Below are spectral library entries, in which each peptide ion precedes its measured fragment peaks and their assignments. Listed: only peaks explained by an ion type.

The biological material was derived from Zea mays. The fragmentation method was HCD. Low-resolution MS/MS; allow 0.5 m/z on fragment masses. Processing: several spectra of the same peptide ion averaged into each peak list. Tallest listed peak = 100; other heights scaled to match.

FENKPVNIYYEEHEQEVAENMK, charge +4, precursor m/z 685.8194
136.01	87	immonium Y
147.20	18	y1
249.20	68	a2
277.19	32	b2
375.28	12	y3-NH3
391.30	14	b3
392.38	35	y3
393.36	8	y3 isotope
415.37	9	b7^2
503.34	9	y4-H2O
519.35	11	b4
521.38	16	y4
553.44	12	b9^2
592.41	42	y5
593.36	11	y5 isotope
608.00	33	y10^2
616.38	9	b5
672.56	16	y11^2
691.45	23	y6
715.52	18	b6
737.00	28	y12^2
812.52	14	b7-NH3
818.63	100	y13^2
820.46	19	y7
829.52	56	b7
830.55	24	b7 isotope
900.18	81	y14^2
931.51	13	y8-NH3
942.61	27	b8
943.63	12	b8 isotope
948.56	22	y8
949.55	9	y8 isotope
956.72	18	y15^2
1013.73	18	y16^2
1077.54	28	y9
1078.57	14	y9 isotope
1111.83	44	y18^2
1214.61	18	y10
Confidence in the match: 99%